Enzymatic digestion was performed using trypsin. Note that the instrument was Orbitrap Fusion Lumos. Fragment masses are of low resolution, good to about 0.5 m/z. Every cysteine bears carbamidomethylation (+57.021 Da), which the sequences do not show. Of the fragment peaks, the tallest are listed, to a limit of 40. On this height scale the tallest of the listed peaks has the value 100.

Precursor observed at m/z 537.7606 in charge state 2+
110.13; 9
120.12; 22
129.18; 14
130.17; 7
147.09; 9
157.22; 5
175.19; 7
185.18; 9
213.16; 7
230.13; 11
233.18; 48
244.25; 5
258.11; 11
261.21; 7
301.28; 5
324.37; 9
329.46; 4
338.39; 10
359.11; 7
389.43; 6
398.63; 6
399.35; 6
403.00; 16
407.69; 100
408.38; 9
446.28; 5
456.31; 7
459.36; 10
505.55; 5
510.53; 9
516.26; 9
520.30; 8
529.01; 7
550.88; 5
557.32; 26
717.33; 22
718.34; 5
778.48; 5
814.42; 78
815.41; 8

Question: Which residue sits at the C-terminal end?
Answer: R = arginine.

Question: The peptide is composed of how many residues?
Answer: A total of 9 residues.

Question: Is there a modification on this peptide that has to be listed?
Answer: No, there is none to report.

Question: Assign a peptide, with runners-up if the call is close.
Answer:
1. FIPCTGHSR	99%

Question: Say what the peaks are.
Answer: H immonium at 110.13, y(1)-H2O at 157.22, y(1) at 175.19, a(2) at 233.18, b(2) at 261.21, y(6)^2 at 359.11, y(3) at 399.35, y(7)^2 at 407.69, y(4) at 456.31, p-H2O^2 at 529.01, y(5) at 557.32, y(6) at 717.33, y(6)+i at 718.34, y(7) at 814.42, y(7)+i at 815.41